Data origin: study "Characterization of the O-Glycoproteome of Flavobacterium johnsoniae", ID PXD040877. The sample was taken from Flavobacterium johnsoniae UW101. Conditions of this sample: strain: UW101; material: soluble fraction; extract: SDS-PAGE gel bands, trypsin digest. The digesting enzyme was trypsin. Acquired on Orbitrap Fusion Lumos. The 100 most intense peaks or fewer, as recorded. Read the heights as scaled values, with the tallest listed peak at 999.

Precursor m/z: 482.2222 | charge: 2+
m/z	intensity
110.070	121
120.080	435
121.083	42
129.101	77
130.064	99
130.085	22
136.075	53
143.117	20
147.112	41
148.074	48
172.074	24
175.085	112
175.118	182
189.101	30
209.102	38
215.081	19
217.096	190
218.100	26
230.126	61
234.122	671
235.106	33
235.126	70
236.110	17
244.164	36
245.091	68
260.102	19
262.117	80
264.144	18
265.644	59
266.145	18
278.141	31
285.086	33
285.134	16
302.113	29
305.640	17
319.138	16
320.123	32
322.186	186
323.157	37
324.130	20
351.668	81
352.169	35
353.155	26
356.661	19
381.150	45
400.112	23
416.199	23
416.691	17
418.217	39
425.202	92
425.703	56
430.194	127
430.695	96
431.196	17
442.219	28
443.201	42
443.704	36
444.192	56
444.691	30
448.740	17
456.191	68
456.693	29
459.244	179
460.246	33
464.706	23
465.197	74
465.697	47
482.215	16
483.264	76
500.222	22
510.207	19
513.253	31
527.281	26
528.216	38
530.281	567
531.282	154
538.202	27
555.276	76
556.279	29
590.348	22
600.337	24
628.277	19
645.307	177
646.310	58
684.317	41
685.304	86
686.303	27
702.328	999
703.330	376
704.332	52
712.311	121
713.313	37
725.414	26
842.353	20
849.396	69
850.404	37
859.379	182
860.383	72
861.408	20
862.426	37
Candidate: NFGDAHFR [very high]
Modifications: none; Elemental formula: C43H58N14O12; Calculated monoisotopic mass: 962.4359 Da; Mass error: -6.2 ppm; Bonds covered: 7 of 7; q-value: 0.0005; Stretches of unproven order: none
Peak identities: 110.070 -> imm H, 120.080 -> imm F, 121.083 -> imm F isotope, 175.118 -> y1, 209.102 -> internal AH, 234.122 -> a2, 235.126 -> a2 isotope, 245.091 -> b2-NH3, 262.117 -> b2, 265.644 -> y4++, 266.145 -> y4++ isotope, 285.134 -> internal HF, 302.113 -> b3-NH3, 319.138 -> b3, 320.123 -> internal FGD, 322.186 -> y2, 323.157 -> y5++, 324.130 -> internal DAH, 351.668 -> y6++, 352.169 -> y6++ isotope, 381.150 -> internal GDAH, 416.199 -> y7-H2O++, 416.691 -> y7-NH3++, 425.202 -> y7++, 425.703 -> y7++ isotope, 442.219 -> y3-NH3, 459.244 -> y3, 460.246 -> y3 isotope, 513.253 -> y4-NH3, 530.281 -> y4, 531.282 -> y4 isotope, 628.277 -> y5-NH3, 645.307 -> y5, 646.310 -> y5 isotope, 684.317 -> y6-H2O, 685.304 -> y6-NH3, 686.303 -> y6-NH3 isotope, 702.328 -> y6, 703.330 -> y6 isotope, 704.332 -> y6 2nd isotope, 849.396 -> y7, 850.404 -> y7 isotope